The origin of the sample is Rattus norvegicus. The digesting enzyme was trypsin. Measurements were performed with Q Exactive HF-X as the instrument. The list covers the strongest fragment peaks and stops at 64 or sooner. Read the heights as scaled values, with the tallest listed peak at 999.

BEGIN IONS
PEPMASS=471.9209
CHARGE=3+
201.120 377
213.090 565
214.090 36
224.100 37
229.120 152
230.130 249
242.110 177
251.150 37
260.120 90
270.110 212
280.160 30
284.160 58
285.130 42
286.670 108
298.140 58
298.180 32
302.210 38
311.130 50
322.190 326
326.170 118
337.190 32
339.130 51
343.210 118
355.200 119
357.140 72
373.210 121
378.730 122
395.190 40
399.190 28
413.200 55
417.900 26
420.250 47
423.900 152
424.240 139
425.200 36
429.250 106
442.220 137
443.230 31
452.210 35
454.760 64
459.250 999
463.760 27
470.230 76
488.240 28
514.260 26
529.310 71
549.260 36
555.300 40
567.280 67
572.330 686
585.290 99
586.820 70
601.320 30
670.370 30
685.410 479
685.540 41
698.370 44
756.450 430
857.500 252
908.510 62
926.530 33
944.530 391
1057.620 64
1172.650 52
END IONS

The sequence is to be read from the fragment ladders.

The precursor ion (m/z 471.9209, charge 3+) has a neutral mass of 1412.741 Da.

Here is the y series, read from the C-terminus and starting from water plus a proton (19.018):
y2 322.190: +303.172 = a gap that fits F + R (order open)
y3 459.250: +137.060 = H
y4 572.330: +113.080 = L/I
y5 685.410: +113.080 = L/I
y6 756.450: +71.040 = A
y7 857.500: +101.050 = T
y8 944.530: +87.030 = S
y9 1057.620: +113.090 = L/I
y10 1172.650: +115.030 = D
From the final y ion to the full peptide (MH+): 241.10 = residues not identified by this step

b series, N-terminal residue first, counted from a proton (1.007):
b? 242.110: +241.103 = residues not identified by this step
b? 357.140: +115.030 = D
b? 470.230: +113.090 = L/I

Sequence with mass gaps: <gap 241.103>DLSTALLH<gap 303.172>. Each L may be isoleucine.

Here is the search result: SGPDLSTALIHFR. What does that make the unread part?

- SGP: calculated 241.106, observed 241.103
- FR: calculated 303.170, observed 303.172
Whole peptide: calculated 1412.741 Da, measured 1412.741.

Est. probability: 0.99
Peak identities:
mz,ion
224.100,b3-H2O
229.120,DL internal
230.130,y3++
242.110,b3
251.150,IH internal
270.110,GPD internal
286.670,y4++
322.190,y2
326.170,PDL internal
339.130,b4-H2O
343.210,y5++
357.140,b4
373.210,LSTA internal
378.730,y6++
413.200,PDLS internal
420.250,y7-H2O++
423.900,y11+++
429.250,y7++
442.220,y3-NH3
452.210,b5-H2O
459.250,y3
463.760,y8-H2O++
470.230,b5
529.310,y9++
555.300,y4-NH3
572.330,y4
585.290,PDLSTA internal
586.820,y10++
685.410,y5
756.450,y6
857.500,y7
926.530,y8-H2O
944.530,y8
1057.620,y9
1172.650,y10